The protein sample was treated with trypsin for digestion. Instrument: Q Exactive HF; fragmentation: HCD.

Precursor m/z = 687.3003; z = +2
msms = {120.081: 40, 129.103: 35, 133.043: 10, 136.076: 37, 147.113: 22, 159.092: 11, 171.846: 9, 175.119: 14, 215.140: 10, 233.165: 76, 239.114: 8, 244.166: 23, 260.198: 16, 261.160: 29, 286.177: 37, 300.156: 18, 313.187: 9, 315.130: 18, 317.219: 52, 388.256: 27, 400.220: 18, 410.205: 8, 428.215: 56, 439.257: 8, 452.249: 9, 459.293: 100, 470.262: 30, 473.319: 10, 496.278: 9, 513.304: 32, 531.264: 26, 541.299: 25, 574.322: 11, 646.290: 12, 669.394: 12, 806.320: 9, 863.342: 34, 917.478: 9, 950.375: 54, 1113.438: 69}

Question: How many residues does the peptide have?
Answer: The peptide has 12 residues.

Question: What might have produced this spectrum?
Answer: FIYSGC(cam)DGNANR (prob. 0.99)

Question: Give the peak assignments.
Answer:
m/z 233.165: a2
m/z 1113.438: y10
m/z 950.375: y9
m/z 120.081: imm F
m/z 136.076: imm Y
m/z 863.342: y8
m/z 261.160: b2
m/z 531.264: y5
m/z 175.119: y1
m/z 646.290: y6
m/z 133.043: imm C(cam)
m/z 806.320: y7

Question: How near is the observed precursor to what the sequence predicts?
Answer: The error is +2.2 ppm, given a calculated m/z of 687.2988.

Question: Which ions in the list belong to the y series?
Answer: y1, y5, y6, y7, y8, y9 and y10.

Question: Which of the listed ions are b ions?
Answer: b2.

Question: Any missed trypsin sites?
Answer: No.